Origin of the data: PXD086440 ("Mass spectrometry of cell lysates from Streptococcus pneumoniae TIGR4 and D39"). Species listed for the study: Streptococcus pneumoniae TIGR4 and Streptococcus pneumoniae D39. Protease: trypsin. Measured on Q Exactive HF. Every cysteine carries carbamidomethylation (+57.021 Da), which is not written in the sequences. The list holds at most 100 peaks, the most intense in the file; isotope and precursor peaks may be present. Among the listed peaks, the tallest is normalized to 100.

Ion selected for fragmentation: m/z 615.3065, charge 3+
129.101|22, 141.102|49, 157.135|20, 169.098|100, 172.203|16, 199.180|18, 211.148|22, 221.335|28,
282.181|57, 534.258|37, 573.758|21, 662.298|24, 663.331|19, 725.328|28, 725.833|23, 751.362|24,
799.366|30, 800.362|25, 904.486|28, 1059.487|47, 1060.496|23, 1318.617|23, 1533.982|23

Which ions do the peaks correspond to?
y5 534.258
y6 662.298
y7 799.366
y9 1059.487
y10^2 573.758
y12 1318.617
y13^2 725.328
b2 211.148
b3 282.181
y1-18 129.101
internal-PA-28 141.102
internal-PA 169.098
y13^2 13C 725.833
y7 13C 800.362
y9 13C 1060.496

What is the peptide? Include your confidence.
IPAIMTASPYHQGTNDK
Estimated confidence: confident, 99%